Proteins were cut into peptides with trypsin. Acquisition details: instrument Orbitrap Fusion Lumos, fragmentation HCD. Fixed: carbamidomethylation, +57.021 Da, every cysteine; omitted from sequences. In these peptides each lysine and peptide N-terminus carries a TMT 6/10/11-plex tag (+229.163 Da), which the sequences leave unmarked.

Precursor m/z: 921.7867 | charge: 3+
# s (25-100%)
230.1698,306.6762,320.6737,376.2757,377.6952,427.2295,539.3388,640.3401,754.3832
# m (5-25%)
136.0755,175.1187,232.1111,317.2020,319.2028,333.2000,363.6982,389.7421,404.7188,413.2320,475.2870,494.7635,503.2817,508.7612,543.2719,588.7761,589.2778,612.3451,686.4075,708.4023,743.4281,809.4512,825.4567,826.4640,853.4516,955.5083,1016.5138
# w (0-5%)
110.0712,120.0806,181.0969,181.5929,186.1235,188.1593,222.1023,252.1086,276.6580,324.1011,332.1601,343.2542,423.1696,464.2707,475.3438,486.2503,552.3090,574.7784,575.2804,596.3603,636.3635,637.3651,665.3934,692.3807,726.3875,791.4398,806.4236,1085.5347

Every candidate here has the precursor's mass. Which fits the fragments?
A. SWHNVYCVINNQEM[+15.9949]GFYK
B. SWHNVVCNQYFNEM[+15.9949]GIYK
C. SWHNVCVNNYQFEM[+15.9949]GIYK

The answer is A.

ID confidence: high, 99%
Identified fragments:
- b4(2+), 377.70
- cleaved tag, 230.17
- b5(2+), 427.23
- y1, 376.28
- b3(2+), 320.67
- b4, 754.38
- b3, 640.34
- y2, 539.34
- y4, 743.43
- b2, 503.28
- y5-CH4SO, 826.46
- b6(2+), 508.76
- b5, 853.45
- b1, 317.20
- a3, 612.35
- a2, 475.29
- y3, 686.41
- y6-CH4SO, 955.51
- Y immonium, 136.08
- a5, 825.46
- b6, 1016.51
- b7(2+)+i, 589.28
- b7(2+), 588.78
- H immonium, 110.07
- a4, 726.39
- F immonium, 120.08
- internal YC, 324.10
- internal VYC, 423.17
- internal HN, 252.11